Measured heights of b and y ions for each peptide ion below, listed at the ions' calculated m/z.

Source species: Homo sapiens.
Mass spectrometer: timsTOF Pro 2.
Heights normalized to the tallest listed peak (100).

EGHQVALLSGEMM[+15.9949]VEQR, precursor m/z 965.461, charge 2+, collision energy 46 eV
432.220 / 89 <y3+>
452.189 / 52 <b4+>
531.289 / 19 <y4+>
551.257 / 17 <b5+>
622.294 / 31 <b6+>
735.378 / 37 <b7+>
809.364 / 51 <y6+>
848.462 / 25 <b8+>
935.495 / 33 <b9+>
938.407 / 51 <y7+>
992.516 / 22 <b10+>
995.428 / 100 <y8+>
1082.460 / 65 <y9+>
1121.559 / 47 <b11+>
1195.545 / 52 <y10+>
1379.666 / 26 <y12+>
1498.703 / 10 <b14+>

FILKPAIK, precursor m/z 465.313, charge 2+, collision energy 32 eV
260.197 / 40 <y2+>
261.160 / 26 <b2+>
331.234 / 30 <y3+>
374.244 / 16 <b3+>
428.287 / 100 <y4+>
556.382 / 15 <y5+>
669.466 / 78 <y6+>
670.429 / 10 <b6+>
782.550 / 18 <y7+>
783.513 / 19 <b7+>

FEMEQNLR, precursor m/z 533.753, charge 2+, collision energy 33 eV
277.118 / 64 <b2+>
288.203 / 24 <y2+>
402.246 / 27 <y3+>
408.159 / 19 <b3+>
530.305 / 87 <y4+>
659.347 / 54 <y5+>
790.388 / 100 <y6+>
919.430 / 48 <y7+>

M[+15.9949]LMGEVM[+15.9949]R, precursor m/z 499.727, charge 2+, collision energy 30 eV
322.154 / 45 <y2+>
392.167 / 100 <b3+>
421.223 / 62 <y3+>
550.265 / 51 <y4+>
607.287 / 62 <y5+>
738.327 / 35 <y6+>
851.411 / 97 <y7+>

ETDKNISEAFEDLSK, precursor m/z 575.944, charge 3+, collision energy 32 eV
234.145 / 64 <y2+>
369.687 / 100 <y6++>
394.693 / 55 <b7++>
462.256 / 66 <y4+>
474.219 / 52 <b4+>
588.262 / 52 <b5+>
591.298 / 57 <y5+>
701.346 / 54 <b6+>
738.367 / 59 <y6+>
748.367 / 59 <y13++>
788.378 / 37 <b7+>
790.360 / 54 <b14++>
809.404 / 59 <y7+>
917.421 / 58 <b8+>
938.447 / 48 <y8+>
1025.479 / 80 <y9+>
1138.563 / 48 <y10+>

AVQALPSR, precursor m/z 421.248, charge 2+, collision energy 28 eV
359.204 / 62 <y3+>
370.208 / 52 <b4+>
472.288 / 44 <y4+>
543.325 / 38 <y5+>
671.383 / 100 <y6+>
770.452 / 66 <y7+>

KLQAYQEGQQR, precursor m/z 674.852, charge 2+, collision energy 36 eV
303.178 / 7 <y2+>
370.245 / 34 <b3+>
441.282 / 69 <b4+>
488.258 / 40 <y4+>
908.422 / 80 <y7+>
979.459 / 10 <y8+>
1107.518 / 100 <y9+>
1174.585 / 21 <b10+>

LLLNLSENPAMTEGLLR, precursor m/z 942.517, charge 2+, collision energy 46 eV
340.259 / 25 <b3+>
454.302 / 68 <b4+>
458.309 / 55 <y4+>
567.386 / 79 <b5+>
587.351 / 38 <y5+>
654.418 / 86 <b6+>
688.399 / 80 <y6+>
783.461 / 9 <b7+>
819.439 / 69 <y7+>
890.476 / 52 <y8+>
897.504 / 49 <b8+>
987.529 / 64 <y9+>
994.557 / 59 <b9+>
1065.594 / 48 <b10+>
1101.572 / 42 <y10+>
1230.615 / 24 <y11+>
1317.647 / 100 <y12+>
1430.731 / 35 <y13+>
1544.774 / 71 <y14+>

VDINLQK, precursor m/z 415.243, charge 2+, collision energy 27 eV
215.103 / 11 <b2+>
275.171 / 24 <y2+>
328.187 / 21 <b3+>
388.255 / 8 <y3+>
502.298 / 24 <y4+>
555.314 / 17 <b5+>
615.382 / 42 <y5+>
730.409 / 100 <y6+>

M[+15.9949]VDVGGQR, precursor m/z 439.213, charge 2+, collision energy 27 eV
247.111 / 38 <b2+>
303.178 / 34 <y2+>
360.199 / 25 <y3+>
362.138 / 82 <b3+>
417.220 / 60 <y4+>
461.206 / 24 <b4+>
516.289 / 37 <y5+>
631.316 / 100 <y6+>
730.384 / 41 <y7+>

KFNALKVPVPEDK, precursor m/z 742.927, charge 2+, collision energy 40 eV
390.214 / 59 <b3+>
488.235 / 100 <y4+>
574.335 / 74 <b5+>
587.304 / 68 <y5+>
684.356 / 47 <y6+>
702.430 / 72 <b6+>
783.425 / 58 <y7+>
801.498 / 51 <b7+>
898.551 / 59 <b8+>
911.520 / 63 <y8+>
997.619 / 81 <b9+>
1024.604 / 22 <y9+>
1095.641 / 29 <y10+>
1209.684 / 50 <y11+>

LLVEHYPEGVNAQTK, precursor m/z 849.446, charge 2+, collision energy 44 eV
248.160 / 52 <y2+>
455.286 / 50 <b4+>
561.299 / 63 <y5+>
592.345 / 39 <b5+>
717.389 / 70 <y7+>
755.409 / 42 <b6+>
943.484 / 100 <y9+>
981.504 / 43 <b8+>
1106.548 / 44 <y10+>
1137.594 / 31 <b10+>
1243.607 / 25 <y11+>
1251.637 / 60 <b11+>
1322.674 / 28 <b12+>
1372.649 / 34 <y12+>

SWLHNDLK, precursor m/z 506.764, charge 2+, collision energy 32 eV
260.197 / 56 <y2+>
274.119 / 35 <b2+>
375.224 / 15 <y3+>
489.267 / 20 <y4+>
524.262 / 36 <b4+>
626.326 / 98 <y5+>
739.410 / 100 <y6+>
753.331 / 52 <b6+>
866.416 / 30 <b7+>
925.489 / 53 <y7+>

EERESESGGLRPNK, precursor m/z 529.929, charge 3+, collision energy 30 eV
615.789 / 100 <b11++>
627.394 / 78 <y5+>
631.268 / 53 <b5+>
721.337 / 99 <b13++>
741.437 / 67 <y7+>
760.311 / 70 <b6+>
828.469 / 39 <y8+>